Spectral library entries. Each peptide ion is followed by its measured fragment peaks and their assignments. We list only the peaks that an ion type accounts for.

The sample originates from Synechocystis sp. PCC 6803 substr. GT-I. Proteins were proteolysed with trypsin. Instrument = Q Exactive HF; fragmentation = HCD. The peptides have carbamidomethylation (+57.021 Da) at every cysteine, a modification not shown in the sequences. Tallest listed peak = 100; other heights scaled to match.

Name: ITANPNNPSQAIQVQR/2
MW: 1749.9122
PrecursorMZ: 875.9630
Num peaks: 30
175.119 13 y(1)
187.144 9 a(2)
197.128 3 b(2)-H2O
212.103 13 internal NP
215.139 17 b(2)
268.166 11 b(3)-H2O
287.135 7 internal TAN
303.178 13 y(2)
326.146 15 internal NPN
400.219 13 b(4)
402.245 11 y(3)
513.787 3 y(9) 2+
530.305 20 y(4)
611.315 3 b(6)
643.387 4 y(5)
667.844 8 y(12)-NH3 2+
676.359 45 y(12) 2+
708.334 7 b(7)-NH3
714.426 15 y(6)
724.872 3 y(13)-NH3 2+
725.359 8 b(7)
733.378 4 y(13) 2+
842.483 9 y(7)
929.514 7 y(8)
1026.570 100 y(9)
1140.612 22 y(10)
1254.658 10 y(11)
1334.684 3 y(12)-NH3
1351.708 55 y(12)
1536.793 4 y(14)
Match probability: 99%